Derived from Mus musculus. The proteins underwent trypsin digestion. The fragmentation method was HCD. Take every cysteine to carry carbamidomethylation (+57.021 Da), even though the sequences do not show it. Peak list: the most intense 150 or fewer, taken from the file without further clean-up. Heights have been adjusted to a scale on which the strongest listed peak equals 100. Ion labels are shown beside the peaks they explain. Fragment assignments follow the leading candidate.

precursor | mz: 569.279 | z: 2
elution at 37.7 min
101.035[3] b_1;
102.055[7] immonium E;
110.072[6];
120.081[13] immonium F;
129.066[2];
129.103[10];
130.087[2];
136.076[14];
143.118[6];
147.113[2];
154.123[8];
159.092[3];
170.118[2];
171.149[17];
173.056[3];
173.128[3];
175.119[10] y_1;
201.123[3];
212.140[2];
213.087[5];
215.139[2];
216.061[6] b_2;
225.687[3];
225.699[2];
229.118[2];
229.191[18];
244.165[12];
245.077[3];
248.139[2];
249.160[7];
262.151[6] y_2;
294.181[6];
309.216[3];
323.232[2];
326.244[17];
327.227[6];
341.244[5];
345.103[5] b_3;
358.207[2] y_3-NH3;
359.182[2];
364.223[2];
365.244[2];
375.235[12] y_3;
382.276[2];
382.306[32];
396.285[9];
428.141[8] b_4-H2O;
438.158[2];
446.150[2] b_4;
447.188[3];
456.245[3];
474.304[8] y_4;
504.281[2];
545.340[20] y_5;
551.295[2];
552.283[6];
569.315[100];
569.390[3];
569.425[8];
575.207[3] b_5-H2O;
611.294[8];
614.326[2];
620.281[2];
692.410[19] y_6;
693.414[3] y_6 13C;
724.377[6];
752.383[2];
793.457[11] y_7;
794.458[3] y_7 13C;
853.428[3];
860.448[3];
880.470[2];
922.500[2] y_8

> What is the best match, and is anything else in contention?
[Carbamyl]-GDETFAVLSR [0.85]

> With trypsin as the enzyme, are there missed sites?
The peptide contains none.

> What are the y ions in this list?
y1, y2, y3, y4, y5, y6, y7 and y8.

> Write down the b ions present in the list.
b1, b2, b3 and b4.